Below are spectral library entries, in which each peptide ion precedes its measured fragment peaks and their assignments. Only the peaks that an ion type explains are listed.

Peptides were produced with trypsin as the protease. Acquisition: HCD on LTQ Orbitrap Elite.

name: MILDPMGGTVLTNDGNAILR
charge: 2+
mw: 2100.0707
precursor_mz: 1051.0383
x: [104.0530,175.1190,185.0921,201.1061,201.1242,213.0869,215.1400,217.1373,229.1010,245.1326,286.1225,288.2042,315.1666,326.1716,342.2027,343.1457,344.1280,358.2175,401.2871,444.1910,457.2130,473.2439,543.2614,570.2955,643.3907,758.4116,805.9243,814.9275,872.4617,973.5070,997.4960,1086.5924,1185.6553,1286.7073,1343.7402,1382.7421,1400.7507,1531.8019,1610.8496,1628.8480,1743.8871,1856.9667]
y: [141,139,46,155,46,50,40,1000,97,462,52,64,35,52,69,41,49,42,26,54,38,122,69,33,341,72,51,184,166,395,41,489,282,156,220,46,580,189,58,854,150,73]
annotation: ["immonium M","y1","DP-CO internal","PM-CO internal","TV internal","DP internal","LT internal","a2","PM internal","b2","PMG internal","y2","GGTV internal","LDP internal","ILD internal","PMGG internal","DPM internal","b3","y3","PMGGT internal","LDPM internal","b4","PMGGTV internal","b5","y6","y7","y16-H2O++","y16++","y8","y9","b10-H2O","y10","y11","y12","y13","y14-H2O","y14","y15","y16-H2O","y16","y17","y18"]
Reliability: confident